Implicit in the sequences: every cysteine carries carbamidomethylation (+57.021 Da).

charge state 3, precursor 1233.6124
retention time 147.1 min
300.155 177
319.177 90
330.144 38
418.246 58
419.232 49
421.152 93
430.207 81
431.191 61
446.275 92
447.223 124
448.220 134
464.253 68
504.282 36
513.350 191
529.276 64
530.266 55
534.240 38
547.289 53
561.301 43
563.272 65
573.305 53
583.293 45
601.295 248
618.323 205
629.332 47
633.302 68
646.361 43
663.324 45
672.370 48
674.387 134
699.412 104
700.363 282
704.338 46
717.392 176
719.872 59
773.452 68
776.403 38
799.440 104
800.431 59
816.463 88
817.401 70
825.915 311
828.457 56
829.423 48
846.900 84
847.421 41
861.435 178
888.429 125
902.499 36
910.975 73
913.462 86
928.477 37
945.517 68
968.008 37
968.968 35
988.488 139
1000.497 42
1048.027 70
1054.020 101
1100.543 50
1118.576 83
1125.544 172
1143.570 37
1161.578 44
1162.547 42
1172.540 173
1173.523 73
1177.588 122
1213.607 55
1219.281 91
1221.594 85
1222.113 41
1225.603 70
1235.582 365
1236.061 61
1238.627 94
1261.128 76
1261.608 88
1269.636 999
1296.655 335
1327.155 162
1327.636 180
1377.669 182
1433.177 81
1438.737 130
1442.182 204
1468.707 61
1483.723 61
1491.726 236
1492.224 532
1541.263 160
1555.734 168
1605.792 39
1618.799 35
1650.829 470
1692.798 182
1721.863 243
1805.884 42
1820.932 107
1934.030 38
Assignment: (+43.01)-AVEFKVVETDPSPYCIVAPDTVIHCEGEPIKR - 0.75; AVEFK(+43.01)VVETDPSPYCIVAPDTVIHCEGEPIKR - 0.25
These differ only in where the modification sits.
Source protein: Transitional endoplasmic reticulum ATPase (VCP, P55072)
Protein positions: 160-191
Species: Homo sapiens
Measured neutral mass: 3697.815 Da
Explained peaks (top candidate): y22²⁺ 1269.64; y26²⁺+i 1492.22; y14 1650.83; y14²⁺ 825.92; b6-NH3 700.36; b5-NH3 601.30; y15 1721.86; y26²⁺ 1491.73; b5 618.32; y25²⁺ 1442.18; y4 513.35; y24²⁺ 1377.67; b12-H2O 1327.64; y15²⁺ 861.44; b6 717.39; y9 1125.54; y23²⁺ 1327.16; y27²⁺ 1541.26; y8 988.49; y12 1438.74; y20²⁺ 1177.59; y16 1820.93; y6 699.41; b7-NH3 799.44; y10 1238.63; int(PYC) 421.15; b7 816.46; y10-NH3 1221.59; y25-H2O²⁺ 1433.18; y22-NH3²⁺ 1261.13; y16²⁺ 910.98; y14-NH3²⁺ 817.40; b8 945.52; b8-H2O²⁺ 464.25; int(PYCIV) 633.30; y9²⁺ 563.27; y12²⁺ 719.87; y7 828.46; int(PYCIVA) 704.34; b10 1161.58; b22-H2O²⁺ 1222.11; b14 1605.79; y17 1934.03; int(PYCI) 534.24; b8-NH3 928.48; b10-H2O 1143.57; int(VEFK) 504.28

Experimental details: In terms of species, the sample is from Homo sapiens. Sample conditions: strain: LoVo. The digest was prepared with trypsin. These are HCD spectra.